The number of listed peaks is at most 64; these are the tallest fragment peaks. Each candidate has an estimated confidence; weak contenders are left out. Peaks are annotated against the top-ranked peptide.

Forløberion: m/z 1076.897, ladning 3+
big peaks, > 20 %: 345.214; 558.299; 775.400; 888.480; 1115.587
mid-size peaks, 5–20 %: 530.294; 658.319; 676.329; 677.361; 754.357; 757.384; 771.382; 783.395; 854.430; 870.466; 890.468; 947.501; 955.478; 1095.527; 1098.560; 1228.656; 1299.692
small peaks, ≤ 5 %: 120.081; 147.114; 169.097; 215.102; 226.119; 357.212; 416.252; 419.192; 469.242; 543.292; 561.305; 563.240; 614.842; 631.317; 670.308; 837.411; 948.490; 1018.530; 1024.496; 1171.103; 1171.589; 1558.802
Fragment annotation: 120.081 immonium F | 147.114 y1 | 169.097 internal-PA | 215.102 b2 | 226.119 internal-PAG | 345.214 y3 | 357.212 internal-GSLV | 416.252 y4 | 419.192 b4 | 469.242 internal-PGGSVA | 530.294 y5 | 558.299 y11^2+ | 563.240 b6 | 614.842 y12^2+ | 658.319 b7-H2O | 676.329 b7 | 677.361 y6 | 757.384 b8-H2O | 775.400 b8 | 870.466 b9-H2O | 888.480 b9 | 890.468 y8 | 947.501 y9 | 1018.530 y10 | 1098.560 y11-NH3 | 1115.587 y11 | 1171.103 y25^2+ | 1228.656 y12 | 1299.692 y13 | 1558.802 y16
Top candidate: DVGFGSLVIPGGSVASNLATSALPAGNVFNAPTK
P(correct): 99%
Mods: none
Elemental formula: C144H230N38O46
Bond coverage: 18 of 33
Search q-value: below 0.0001
Source protein: SR-related and CTD-associated factor 8 (SCAF8, Q9UPN6)
Location: 729-762
Order not fixed by the main ion series: D1-V2, G3-F4, G5-S6, P10-L18, A19-S21, N27-V28, P32-T33

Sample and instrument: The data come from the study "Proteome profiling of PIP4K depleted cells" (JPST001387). The analysed material came from Homo sapiens. Experimental condition: strain: U2OS; material: cells. Digestion protease: trypsin. Data were collected on Q Exactive.